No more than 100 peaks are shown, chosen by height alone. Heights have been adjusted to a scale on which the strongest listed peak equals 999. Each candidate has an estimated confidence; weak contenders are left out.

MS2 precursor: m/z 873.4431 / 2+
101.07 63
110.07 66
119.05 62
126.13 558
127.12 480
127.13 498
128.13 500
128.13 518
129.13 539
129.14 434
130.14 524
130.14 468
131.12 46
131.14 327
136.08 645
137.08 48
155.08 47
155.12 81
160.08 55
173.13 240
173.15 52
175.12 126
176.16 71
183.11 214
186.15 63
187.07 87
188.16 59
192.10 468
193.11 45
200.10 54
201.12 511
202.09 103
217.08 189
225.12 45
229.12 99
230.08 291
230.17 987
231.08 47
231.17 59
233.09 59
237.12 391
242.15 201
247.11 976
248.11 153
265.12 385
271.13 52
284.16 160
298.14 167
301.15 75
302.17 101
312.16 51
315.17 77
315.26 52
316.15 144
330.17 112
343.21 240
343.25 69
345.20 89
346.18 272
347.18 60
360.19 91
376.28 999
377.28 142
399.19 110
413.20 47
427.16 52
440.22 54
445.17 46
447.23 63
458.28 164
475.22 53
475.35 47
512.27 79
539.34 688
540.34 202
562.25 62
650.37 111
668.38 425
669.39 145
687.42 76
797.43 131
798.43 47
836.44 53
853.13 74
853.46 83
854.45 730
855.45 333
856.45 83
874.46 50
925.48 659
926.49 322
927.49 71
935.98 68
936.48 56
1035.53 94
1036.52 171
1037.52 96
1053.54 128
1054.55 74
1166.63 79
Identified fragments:
y1	376.28
y2	539.34
y3	668.38
y4	797.43
y5	854.45
y6	925.48
y7	1053.54
y8	1166.63
b2	265.12
y3-18	650.37
y5-18	836.44
y7-18	1035.53
y7-17	1036.52
b2-18	247.11
b3-18	346.18
b4-18	447.23
b5-18	562.25
a2	237.12
int TV-28	173.13
int TV-18	183.11
int GE	187.07
int QA	200.10
int TV	201.12
int TD	217.08
int DL	229.12
int LQ	242.15
int TVT-18	284.16
int VTD-18	298.14
int TVT	302.17
int TDL-18	312.16
int VTD	316.15
int TDL	330.17
immonium Q	101.07
immonium Y	136.08
cleaved tag	230.17
reporter ion	126.13
reporter ion	127.12
reporter ion	127.13
reporter ion	128.13
reporter ion	128.13
reporter ion	129.13
reporter ion	129.14
reporter ion	130.14
reporter ion	130.14
reporter ion	131.14
immonium Y isotope	137.08
cleaved tag isotope	231.17
b2-18 isotope	248.11
b3-18 isotope	347.18
y1 isotope	377.28
y2 isotope	540.34
y3 isotope	669.39
y4 isotope	798.43
y5 isotope	855.45
y5 2nd isotope	856.45
y6 isotope	926.49
y6 2nd isotope	927.49
y7-17 isotope	1037.52
y7 isotope	1054.55
Possible sequences: {"YTVTDLQAGEEYK(+229.16)": "99%"}
Mods: a TMT 6/10/11-plex tag on K13
Elemental formula: C75[13C]4H121N16[15N]O27
Calculated mass: 1744.8722 Da
Cleavages seen: 9 of 12
Protein: Titin (Ttn, A2ASS6)
Residues: 30102-30114
Protein's organism: Mus musculus
Measured neutral mass: 1744.872 Da
Order not fixed by the main ion series: Y1-T2, V3-D5

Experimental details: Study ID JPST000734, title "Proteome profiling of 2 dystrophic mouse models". Origin (species): Mus musculus. Proteins were digested with trypsin. Run on Q Exactive, fragmented with HCD.